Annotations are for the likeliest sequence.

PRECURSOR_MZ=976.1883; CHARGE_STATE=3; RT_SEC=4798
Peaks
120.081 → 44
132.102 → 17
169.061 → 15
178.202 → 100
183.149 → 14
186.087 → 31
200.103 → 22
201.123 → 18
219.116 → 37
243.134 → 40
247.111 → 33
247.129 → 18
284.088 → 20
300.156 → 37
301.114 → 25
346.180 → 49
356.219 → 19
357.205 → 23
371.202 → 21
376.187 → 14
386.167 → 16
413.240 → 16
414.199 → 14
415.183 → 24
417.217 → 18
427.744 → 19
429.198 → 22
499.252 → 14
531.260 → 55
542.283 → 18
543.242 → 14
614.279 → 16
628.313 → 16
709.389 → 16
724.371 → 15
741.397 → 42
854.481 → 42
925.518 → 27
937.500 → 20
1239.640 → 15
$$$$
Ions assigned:
Imm-F 120.081
y(1) 132.102
internal-AN 186.087
internal-AQ 200.103
a(2) 219.116
internal-EL 243.134
b(2) 247.111
y(2) 247.129
internal-ADI 300.156
internal-GQD 301.114
b(3) 346.180
internal-LEL 356.219
internal-IDF 376.187
internal-AQAD 386.167
internal-LLGE 413.240
y(4)-H2O 414.199
y(4)-NH3 415.183
b(4) 417.217
internal-GELE 429.198
b(5) 531.260
b(6) 628.313
b(7)-NH3 724.371
b(7) 741.397
b(8) 854.481
b(9) 925.518
b(12) 1239.640
Top candidate: M[Oxidation]VVANPILAQADIDFLLGELELLGQDL
Match probability: 0.90
Modified residues: oxidation on M1
Elemental formula: C132H216N30O42S
Bonds covered: 11 of 26
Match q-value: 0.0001
Protein match: Cysteine sulfinic acid decarboxylase (Csad, Q9DBE0)
Location: 467-493
Species: Mus musculus
Observed mass: 2925.543 Da
Residues whose order the peaks leave open: M1-V2, Q10-D12, I13-Q25

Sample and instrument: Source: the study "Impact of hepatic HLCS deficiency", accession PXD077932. This sample is of Mus musculus origin. Sample conditions: run type: fraction series; material: liver; genotype: Hlcs floxed; time: 24 h fasted; tmt mix: eGFP-injected control and iCre-injected Hlcs liver knockout; fraction: 2. Protease used: trypsin. Acquisition details: instrument Orbitrap Fusion Lumos, fragmentation HCD.